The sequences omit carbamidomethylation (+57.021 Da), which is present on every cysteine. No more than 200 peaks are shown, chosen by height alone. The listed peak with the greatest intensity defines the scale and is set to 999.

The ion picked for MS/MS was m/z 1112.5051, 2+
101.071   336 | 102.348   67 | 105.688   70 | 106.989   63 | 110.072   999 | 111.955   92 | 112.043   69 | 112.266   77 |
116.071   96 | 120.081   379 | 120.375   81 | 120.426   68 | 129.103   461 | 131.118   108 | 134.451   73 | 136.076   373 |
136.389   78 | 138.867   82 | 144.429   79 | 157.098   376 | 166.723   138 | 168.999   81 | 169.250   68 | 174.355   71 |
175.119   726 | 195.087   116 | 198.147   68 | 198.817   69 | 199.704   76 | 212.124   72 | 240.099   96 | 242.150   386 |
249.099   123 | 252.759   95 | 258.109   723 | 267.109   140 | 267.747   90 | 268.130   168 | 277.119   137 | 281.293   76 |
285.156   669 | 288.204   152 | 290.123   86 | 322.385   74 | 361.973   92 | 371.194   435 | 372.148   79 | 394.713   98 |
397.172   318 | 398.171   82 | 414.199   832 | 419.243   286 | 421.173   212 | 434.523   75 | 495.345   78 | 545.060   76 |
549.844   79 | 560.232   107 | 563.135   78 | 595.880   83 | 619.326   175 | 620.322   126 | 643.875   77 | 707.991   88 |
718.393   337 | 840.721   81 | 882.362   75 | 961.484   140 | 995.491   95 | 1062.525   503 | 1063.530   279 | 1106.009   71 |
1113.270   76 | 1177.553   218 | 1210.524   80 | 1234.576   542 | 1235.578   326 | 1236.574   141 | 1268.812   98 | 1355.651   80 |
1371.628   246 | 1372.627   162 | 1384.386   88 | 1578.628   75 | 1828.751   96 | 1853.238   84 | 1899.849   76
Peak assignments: 175.12 [y1], 288.20 [y2], 419.24 [y3], 619.33 [y5], 718.39 [y6], 961.48 [y8], 1062.53 [y9], 1177.55 [y10], 1234.58 [y11], 1371.63 [y12], 157.10 [b1], 285.16 [b2], 414.20 [b3], 268.13 [b2-17], 397.17 [b3-17], 560.23 [b4-17], 129.10 [a1], 195.09 [internal HG], 240.10 [internal QE-18], 249.10 [internal EH-18], 258.11 [internal QE], 267.11 [internal EH], 277.12 [internal FE], 421.17 [internal QEY], 101.07 [imm Q], 110.07 [imm H], 120.08 [imm F], 136.08 [imm Y], 1063.53 [y9 M+1], 1235.58 [y11 M+1], 1236.57 [y11 M+2], 1372.63 [y12 M+1]
Peptide candidates:
1. (carb)-IQEYFEHGDTNEVAEMLR: 99%
Precursor error: +2.4 ppm | Bonds covered: 13 of 17 | Protein match: Programmed cell death protein 4 (PDCD4, Q53EL6) | Location: 172-189 | Observed mass: 2222.996 Da

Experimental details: This sample is of Homo sapiens origin. Sample conditions: clinical group: histologically normal; time: adult; material: monocytes; extract: basic reversed-phase peptide fractionation; method: basic reversed-phase fractionation, LTQ Orbitrap Velos; fraction: 04. How were the ions fragmented? By HCD.